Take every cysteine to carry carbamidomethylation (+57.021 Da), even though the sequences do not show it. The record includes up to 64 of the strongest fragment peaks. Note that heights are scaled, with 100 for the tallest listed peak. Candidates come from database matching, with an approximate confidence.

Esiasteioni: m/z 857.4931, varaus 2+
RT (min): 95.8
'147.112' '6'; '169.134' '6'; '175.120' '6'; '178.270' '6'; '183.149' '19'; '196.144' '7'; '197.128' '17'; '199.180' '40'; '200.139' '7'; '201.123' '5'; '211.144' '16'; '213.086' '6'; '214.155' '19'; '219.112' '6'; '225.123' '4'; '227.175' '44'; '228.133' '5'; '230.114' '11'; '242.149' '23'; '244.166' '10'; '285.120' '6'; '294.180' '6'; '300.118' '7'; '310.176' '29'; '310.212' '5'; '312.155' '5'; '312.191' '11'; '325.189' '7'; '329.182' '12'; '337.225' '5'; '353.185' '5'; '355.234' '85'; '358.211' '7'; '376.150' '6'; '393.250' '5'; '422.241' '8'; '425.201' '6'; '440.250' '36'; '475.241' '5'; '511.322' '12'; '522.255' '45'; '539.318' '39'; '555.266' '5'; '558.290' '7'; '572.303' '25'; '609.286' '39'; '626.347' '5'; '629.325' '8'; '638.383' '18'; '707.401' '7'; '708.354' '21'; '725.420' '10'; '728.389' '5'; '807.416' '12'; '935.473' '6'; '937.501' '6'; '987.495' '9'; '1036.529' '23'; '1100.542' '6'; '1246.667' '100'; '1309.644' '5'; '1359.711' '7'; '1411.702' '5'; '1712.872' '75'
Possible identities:
  LLQIPITQVVSPDYK - confident, 99%
Modified residues: none
Elemental formula: C80H132N18O23
Share of listed intensity explained: 69%
Cleavages seen: 12 of 14
Measured neutral mass: 1712.972 Da
Labelled peaks: y1 at 147.112, y2 at 310.176, y3 at 425.201, y4 at 522.255, y5 at 609.286, y6 at 708.354, y7 at 807.416, y8 at 935.473, y9 at 1036.529, y11 at 1246.667, b2 at 227.175, b3 at 355.234, b3-18 at 337.225, a2 at 199.180, int(IP-28) at 183.149, int(QV-28) at 200.139, int(IP) at 211.144, int(PD) at 213.086, int(LQ-28) at 214.155, int(QV) at 228.133, int(TQ) at 230.114, int(LQ) at 242.149, int(PIT-18) at 294.180, int(SPD) at 300.118, int(PIT) at 312.191, int(TQV) at 329.182, int(PDY) at 376.150, int(PITQ) at 440.250, int(PITQV) at 539.318, int(PITQVV) at 638.383

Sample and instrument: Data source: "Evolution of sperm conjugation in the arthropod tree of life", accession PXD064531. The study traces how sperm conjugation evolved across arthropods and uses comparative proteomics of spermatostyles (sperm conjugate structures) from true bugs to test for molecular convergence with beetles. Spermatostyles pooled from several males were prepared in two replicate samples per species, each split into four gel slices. Experimental condition: organism: Cuerna striata; material: spermatostyles (pooled from several males); extract: SDS-PAGE gel slice, in-gel tryptic digest; fraction: gel slice 3. The protease here was trypsin. Instrument: Orbitrap Fusion Lumos.